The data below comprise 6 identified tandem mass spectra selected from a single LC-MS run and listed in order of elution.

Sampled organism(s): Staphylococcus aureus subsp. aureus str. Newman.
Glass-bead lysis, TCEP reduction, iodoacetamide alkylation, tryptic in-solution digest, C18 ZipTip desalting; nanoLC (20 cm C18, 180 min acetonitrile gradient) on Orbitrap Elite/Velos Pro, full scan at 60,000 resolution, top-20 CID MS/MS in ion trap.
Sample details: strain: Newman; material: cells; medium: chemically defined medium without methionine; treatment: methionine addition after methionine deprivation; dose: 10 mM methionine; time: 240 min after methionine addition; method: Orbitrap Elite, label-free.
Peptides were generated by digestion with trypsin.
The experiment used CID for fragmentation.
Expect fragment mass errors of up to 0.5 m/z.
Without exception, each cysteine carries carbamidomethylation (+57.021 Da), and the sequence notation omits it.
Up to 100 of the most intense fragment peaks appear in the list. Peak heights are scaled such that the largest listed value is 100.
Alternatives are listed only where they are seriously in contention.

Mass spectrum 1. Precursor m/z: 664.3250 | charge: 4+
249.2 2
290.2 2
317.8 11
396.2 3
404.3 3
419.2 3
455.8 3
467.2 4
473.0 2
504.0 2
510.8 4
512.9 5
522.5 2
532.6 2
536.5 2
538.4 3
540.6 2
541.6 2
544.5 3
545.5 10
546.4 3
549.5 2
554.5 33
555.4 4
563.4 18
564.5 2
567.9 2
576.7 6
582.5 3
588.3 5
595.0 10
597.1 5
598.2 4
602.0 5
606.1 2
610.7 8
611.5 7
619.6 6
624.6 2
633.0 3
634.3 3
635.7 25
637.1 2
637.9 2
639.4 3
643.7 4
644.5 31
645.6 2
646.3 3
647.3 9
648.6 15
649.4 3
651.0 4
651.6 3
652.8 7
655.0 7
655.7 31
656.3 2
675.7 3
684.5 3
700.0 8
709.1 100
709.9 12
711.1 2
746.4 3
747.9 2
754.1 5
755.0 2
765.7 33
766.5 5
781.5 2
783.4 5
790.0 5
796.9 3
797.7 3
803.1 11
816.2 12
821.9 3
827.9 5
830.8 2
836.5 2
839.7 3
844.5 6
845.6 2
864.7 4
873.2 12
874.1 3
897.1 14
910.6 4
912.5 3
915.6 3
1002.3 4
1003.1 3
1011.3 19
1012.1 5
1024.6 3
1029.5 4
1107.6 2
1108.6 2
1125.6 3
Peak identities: 419.2 y(3); 545.5 y(9)++; 595.0 y(10)++; 644.5 y(11)++; 709.1 y(12)++; 765.7 y(13)++; 816.2 y(14)++; 873.2 y(15)++; 803.1 y(20)+++; 249.2 b(2); 396.2 b(3); 1125.6 b(9); 563.4 b(9)++; 1011.3 b(17)++; 700.0 y(12)-H2O++; 554.5 b(9)-H2O++; 317.8 y(5)++ or b(5)-H2O++
Suggested sequence: M[Oxidation]TFKQEENTIEVVRPSDSKEDR
Posterior probability: 0.99
Also possible: nothing close
Chemical formula: C110H180N32O42S | Calculated mass: 2653.2654 Da | Mass error: +2.1 ppm | Source protein: Large ribosomal subunit protein uL6 (rplF, A6QJ77) | Neutral mass: 2653.271 Da

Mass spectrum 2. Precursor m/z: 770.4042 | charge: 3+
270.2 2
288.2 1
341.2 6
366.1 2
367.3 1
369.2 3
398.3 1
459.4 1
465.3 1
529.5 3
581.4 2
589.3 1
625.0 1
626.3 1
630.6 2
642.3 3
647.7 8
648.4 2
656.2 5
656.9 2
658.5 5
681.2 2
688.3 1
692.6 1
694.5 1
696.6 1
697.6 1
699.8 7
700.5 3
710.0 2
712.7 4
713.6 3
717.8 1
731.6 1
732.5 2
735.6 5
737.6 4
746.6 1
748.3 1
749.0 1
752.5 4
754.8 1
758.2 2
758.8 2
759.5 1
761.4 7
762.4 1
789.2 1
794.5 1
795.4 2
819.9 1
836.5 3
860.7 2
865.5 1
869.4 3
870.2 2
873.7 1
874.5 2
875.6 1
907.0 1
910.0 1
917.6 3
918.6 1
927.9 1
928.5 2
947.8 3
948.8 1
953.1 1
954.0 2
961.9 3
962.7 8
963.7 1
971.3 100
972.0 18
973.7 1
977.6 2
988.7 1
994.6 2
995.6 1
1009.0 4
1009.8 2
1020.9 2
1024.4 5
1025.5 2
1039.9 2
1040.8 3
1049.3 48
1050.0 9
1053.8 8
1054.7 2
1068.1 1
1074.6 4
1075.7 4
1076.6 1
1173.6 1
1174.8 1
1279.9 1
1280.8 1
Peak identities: 1024.4 y(9); 658.5 y(11)++; 836.5 y(14)++; 971.3 y(17)++; 1049.3 y(19)++; 369.2 b(4); 1053.8 b(19)++; 977.6 b(10)-NH3; 1025.5 y(9) M+1
Suggested sequence: VIGVPGDKVEYKDDTLYVNGK
Posterior probability: 0.99
Also possible: nothing close
Chemical formula: C104H165N25O34 | Calculated mass: 2308.1951 Da | Mass error: -1.9 ppm | Source protein: Signal peptidase I (spsB, A0A9N8IJ41) | Neutral mass: 2308.191 Da

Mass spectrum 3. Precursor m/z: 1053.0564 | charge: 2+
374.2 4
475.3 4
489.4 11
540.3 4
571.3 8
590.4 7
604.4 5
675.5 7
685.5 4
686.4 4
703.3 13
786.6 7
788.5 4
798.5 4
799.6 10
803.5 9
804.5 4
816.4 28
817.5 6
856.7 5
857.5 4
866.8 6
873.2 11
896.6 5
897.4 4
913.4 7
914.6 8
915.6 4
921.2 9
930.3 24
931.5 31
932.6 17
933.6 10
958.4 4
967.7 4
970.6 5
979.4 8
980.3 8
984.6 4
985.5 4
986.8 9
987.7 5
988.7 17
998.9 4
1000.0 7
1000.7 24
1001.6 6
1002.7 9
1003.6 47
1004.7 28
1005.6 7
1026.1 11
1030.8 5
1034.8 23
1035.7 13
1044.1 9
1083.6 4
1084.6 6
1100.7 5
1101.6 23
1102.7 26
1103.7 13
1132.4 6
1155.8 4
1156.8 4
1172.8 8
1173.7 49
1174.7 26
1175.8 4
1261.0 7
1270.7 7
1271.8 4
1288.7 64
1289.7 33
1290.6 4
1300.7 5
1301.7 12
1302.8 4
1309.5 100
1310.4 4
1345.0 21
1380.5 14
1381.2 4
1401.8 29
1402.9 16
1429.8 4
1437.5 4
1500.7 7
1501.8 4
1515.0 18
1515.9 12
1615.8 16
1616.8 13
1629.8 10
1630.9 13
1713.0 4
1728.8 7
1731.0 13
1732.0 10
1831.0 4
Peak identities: 489.4 y(4); 604.4 y(5); 675.5 y(6); 803.5 y(7); 1003.6 y(9); 1173.7 y(11); 1501.8 b(14); 1831.0 b(17); 786.6 y(7)-NH3; 1270.7 y(12)-NH3; 1713.0 b(16)-NH3; 914.6 y(8)-H2O or b(8)-H2O; 932.6 y(8) or b(8); 1102.7 y(10) or b(10); 1044.1 precursor-H2O++; 804.5 y(7) M+1; 1004.7 y(9) M+1; 1174.7 y(11) M+1; 1271.8 y(12)-NH3 M+1
Suggested sequence: M[Oxidation]NKTDLVNAVAEQADLTKK
Posterior probability: 0.90
Also possible: nothing close
Chemical formula: C88H153N25O32S | Calculated mass: 2104.0834 Da | Mass error: +7.0 ppm | Source protein: HU family DNA-binding protein (D7S40_03100, A0A641ABM2) | Neutral mass: 2104.098 Da

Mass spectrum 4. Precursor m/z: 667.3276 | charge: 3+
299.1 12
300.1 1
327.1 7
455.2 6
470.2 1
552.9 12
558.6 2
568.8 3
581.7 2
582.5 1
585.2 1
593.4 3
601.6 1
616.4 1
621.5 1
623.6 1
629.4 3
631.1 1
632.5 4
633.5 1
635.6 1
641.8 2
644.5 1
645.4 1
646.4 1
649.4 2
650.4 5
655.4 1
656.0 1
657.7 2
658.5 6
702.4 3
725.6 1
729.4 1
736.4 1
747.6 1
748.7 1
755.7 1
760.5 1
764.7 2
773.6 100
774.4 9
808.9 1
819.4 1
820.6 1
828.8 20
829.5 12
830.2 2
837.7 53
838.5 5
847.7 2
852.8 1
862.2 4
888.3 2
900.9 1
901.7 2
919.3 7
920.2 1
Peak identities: 629.4 y(5); 568.8 y(9)++; 773.6 y(13)++; 837.7 y(14)++; 327.1 b(2); 455.2 b(3); 299.1 a(2); 828.8 y(14)-H2O++ or y(14)-NH3++
Suggested sequence: YYQPLAQTFQMPTHFK
Posterior probability: 0.99
Also possible: nothing close
Chemical formula: C95H134N22O24S | Calculated mass: 1998.9662 Da | Mass error: -2.6 ppm | Source protein: Uncharacterized protein (NWMN_0984, A0A0H3KFR4) | Neutral mass: 1998.961 Da

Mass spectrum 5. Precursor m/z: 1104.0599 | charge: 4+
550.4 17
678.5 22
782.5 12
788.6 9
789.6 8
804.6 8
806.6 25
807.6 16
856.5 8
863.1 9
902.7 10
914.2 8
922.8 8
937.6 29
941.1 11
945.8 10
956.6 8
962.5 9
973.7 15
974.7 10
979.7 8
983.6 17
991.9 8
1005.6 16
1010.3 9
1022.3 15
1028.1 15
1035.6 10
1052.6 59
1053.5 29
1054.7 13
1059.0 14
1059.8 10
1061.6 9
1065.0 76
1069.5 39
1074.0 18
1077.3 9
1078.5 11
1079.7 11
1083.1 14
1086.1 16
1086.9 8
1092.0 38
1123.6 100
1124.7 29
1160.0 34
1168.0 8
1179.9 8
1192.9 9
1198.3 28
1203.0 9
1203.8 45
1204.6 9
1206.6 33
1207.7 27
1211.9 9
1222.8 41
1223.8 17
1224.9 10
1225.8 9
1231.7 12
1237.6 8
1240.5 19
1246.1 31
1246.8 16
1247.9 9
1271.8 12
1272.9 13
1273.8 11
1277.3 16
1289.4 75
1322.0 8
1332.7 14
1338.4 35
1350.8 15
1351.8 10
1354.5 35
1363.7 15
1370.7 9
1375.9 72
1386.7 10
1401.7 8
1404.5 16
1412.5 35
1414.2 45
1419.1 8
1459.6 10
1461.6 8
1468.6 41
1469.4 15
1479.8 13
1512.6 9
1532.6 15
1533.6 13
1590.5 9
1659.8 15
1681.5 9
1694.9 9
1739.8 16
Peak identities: 550.4 y(4); 678.5 y(5); 806.6 y(6); 937.6 y(7); 1052.6 y(8); 1123.6 y(9); 1222.8 y(10); 1350.8 y(11); 983.6 b(8); 1322.0 b(11); 945.8 b(16)++; 1074.0 b(18)++; 1168.0 b(20)++; 1354.5 b(23)++; 1468.6 b(25)++; 1532.6 b(26)++; 1681.5 b(29)++; 1160.0 b(30)+++; 1246.1 b(32)+++; 1414.2 b(36)+++; 1035.6 y(8)-NH3; 1079.7 b(9)-NH3; 1065.0 b(27)+++ or b(18)-H2O++; 807.6 y(6) M+1; 1053.5 y(8) M+1; 1124.7 y(9) M+1; 1223.8 y(10) M+1; 1351.8 y(11) M+1
Suggested sequence: KLQLENEKLPQLQQQAQQSTNQMDIQQVADMQQFIDR
Posterior probability: 0.90
Also possible: nothing close
Chemical formula: C186H306N56O64S2 | Calculated mass: 4412.1853 Da | Mass error: +5.7 ppm | Source protein: TelA-like protein (NWMN_1317, A0A0H3KCP9) | Neutral mass: 4412.210 Da

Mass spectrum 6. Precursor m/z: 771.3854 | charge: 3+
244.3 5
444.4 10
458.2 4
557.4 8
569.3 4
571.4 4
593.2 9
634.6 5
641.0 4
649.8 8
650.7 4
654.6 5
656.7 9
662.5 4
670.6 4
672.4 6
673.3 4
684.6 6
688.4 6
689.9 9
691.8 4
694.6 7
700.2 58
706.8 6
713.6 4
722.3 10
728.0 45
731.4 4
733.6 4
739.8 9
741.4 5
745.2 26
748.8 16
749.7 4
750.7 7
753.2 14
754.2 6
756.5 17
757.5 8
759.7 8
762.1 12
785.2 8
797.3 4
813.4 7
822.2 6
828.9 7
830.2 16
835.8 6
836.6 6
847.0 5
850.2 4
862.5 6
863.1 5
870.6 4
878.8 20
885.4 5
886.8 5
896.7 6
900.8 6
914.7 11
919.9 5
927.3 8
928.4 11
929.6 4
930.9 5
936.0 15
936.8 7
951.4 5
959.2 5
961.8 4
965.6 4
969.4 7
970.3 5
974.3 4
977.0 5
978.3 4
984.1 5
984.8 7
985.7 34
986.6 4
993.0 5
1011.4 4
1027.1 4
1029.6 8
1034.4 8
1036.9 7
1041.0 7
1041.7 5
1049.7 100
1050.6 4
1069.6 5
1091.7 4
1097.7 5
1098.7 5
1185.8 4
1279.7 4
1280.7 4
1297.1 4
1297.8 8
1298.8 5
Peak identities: 672.4 y(5); 785.2 y(6); 1029.6 y(8); 878.8 y(14)++; 928.4 y(15)++; 985.7 y(16)++; 1049.7 y(17)++; 458.2 b(4); 557.4 b(5); 670.6 b(6); 914.7 b(8); 689.9 b(17)+++; 728.0 b(18)+++; 1011.4 y(8)-H2O; 700.2 y(11)++ or y(17)+++; 748.8 y(12)-NH3++ or y(12)-H2O++
Suggested sequence: TIKDVIEDIQKEDLCHENI
Posterior probability: 0.99
Also possible: nothing close
Chemical formula: C98H162N26O36S | Calculated mass: 2311.1366 Da | Mass error: -1.0 ppm | Source protein: Uncharacterized protein (NWMN_0558, A0A0H3K7A2) | Neutral mass: 2311.134 Da